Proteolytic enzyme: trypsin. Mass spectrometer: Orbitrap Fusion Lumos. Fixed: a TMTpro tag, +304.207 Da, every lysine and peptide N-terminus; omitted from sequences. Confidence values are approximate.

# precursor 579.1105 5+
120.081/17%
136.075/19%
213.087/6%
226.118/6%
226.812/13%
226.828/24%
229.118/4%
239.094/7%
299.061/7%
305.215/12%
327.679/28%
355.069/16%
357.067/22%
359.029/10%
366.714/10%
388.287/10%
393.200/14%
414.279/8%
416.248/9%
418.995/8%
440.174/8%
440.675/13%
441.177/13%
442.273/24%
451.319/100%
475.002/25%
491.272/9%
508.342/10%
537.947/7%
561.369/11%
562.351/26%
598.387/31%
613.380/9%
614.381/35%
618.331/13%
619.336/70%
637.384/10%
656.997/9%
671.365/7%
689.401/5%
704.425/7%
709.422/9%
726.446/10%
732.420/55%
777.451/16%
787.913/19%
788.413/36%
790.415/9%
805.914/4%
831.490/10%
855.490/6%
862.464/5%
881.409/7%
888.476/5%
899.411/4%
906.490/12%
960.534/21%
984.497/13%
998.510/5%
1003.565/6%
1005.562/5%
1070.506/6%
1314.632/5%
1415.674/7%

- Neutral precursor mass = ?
  First m/z − 1.00728, then × 5: 2890.516 Da.

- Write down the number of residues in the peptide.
  20 residues.

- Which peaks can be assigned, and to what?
  120.08 → Imm-F
305.22 → tag ion
327.68 → b3 2+
393.20 → b4 2+
414.28 → a1
442.27 → b1
451.32 → y1
598.39 → y2
671.37 → b9 2+
709.42 → y3-NH3
726.45 → y3
805.91 → b12 2+
862.46 → b13 2+
984.50 → b15 2+

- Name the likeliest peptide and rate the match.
  HPDMLTSVRPN[Deamidated]GLEDTPQFK
ID confidence: 0.90

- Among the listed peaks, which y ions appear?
  y1, y2 and y3.

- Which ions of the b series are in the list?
  b1, b3, b4, b9, b12, b13 and b15.

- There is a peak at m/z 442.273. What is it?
  m/z 442.273 represents b1, namely the first residue (H), charge 1+.

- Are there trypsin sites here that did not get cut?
  No missed cleavages.